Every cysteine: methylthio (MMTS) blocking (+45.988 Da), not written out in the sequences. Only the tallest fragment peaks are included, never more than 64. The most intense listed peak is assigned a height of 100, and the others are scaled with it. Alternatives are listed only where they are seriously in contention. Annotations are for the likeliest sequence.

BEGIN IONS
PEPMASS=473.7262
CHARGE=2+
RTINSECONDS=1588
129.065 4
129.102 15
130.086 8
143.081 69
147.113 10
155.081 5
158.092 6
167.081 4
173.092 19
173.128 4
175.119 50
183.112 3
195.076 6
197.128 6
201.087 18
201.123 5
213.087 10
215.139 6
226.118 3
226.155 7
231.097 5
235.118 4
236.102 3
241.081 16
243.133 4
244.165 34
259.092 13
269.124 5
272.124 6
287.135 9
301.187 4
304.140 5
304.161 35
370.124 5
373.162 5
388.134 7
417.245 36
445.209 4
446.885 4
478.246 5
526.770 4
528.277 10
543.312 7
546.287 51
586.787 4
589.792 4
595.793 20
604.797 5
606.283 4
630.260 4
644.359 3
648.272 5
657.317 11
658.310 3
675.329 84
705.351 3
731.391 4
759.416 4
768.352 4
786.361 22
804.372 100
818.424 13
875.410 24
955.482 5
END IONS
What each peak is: y1 = 175.119; y2 = 304.161; y3 = 417.245; y4 = 546.287; y5 = 675.329; y6 = 804.372; y7 = 875.410; b2 = 143.081; b3 = 272.124; y1-NH3 = 158.092; y2-NH3 = 287.135; y4-H2O = 528.277; y5-H2O = 657.317; y6-H2O = 786.361; int. AE-CO = 173.092; int. AE = 201.087; int. EI-CO = 215.139; int. EE-CO = 231.097; int. EE-H2O = 241.081; int. EI = 243.133; int. EE = 259.092; int. EEE-H2O = 370.124; int. EEE = 388.134
Best candidate: AAEEEIER
Conf.: 0.99
Modifications: none
Monoisotopic mass: 945.4403 Da
Precursor error: -2.6 ppm
Intensity explained: 70%
Bonds covered: 7 of 7
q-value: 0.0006
From protein: COP1-interacting protein 7 (AXG93_3544s1010, A0A176VPS5)
Location: 97-104
Organism: Marchantia polymorpha
Neutral mass: 945.438 Da

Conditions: The sample analysed here came from Marchantia polymorpha. The enzyme used for digestion was trypsin. MS/MS on Orbitrap Exploris 480, fragmentation by HCD.